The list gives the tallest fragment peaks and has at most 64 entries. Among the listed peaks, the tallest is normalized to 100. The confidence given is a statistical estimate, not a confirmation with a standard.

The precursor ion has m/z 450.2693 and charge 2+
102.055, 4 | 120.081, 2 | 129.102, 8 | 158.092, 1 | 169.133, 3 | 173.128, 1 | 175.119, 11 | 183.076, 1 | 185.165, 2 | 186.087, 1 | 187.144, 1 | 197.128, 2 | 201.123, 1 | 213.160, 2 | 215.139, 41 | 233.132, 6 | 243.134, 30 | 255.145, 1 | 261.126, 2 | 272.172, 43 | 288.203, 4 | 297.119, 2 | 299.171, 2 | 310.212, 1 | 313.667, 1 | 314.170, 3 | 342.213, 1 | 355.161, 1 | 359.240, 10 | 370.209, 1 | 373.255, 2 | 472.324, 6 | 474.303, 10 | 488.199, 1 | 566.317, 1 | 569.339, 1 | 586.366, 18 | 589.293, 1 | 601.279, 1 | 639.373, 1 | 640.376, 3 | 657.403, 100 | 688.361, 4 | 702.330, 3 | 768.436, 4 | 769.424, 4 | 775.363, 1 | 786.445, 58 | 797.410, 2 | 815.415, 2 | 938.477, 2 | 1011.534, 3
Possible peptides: {"IEANLALR": "high"}
PTMs: none; Theoretical neutral mass: 898.5236 Da; Error: +0.5 ppm; Cleavages seen: 7 of 7; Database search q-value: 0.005; Measured neutral mass: 898.524 Da; Residues whose order the peaks leave open: none
Annotation:
102.055: imm(E)
158.092: y1-17
175.119: y1
186.087: AN internal
215.139: a2
243.134: b2
288.203: y2
299.171: ANL internal
314.170: b3
342.213: y3-17
359.240: y3
370.209: ANLA internal
472.324: y4
569.339: y5-17
586.366: y5
640.376: y6-17
657.403: y6
768.436: y7-18
769.424: y7-17
786.445: y7

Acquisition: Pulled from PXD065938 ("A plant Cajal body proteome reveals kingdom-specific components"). Species of origin: Nicotiana benthamiana. Proteolysis: trypsin. Fragment m/z values are singly charged equivalents where a charge could be assigned, and as recorded otherwise.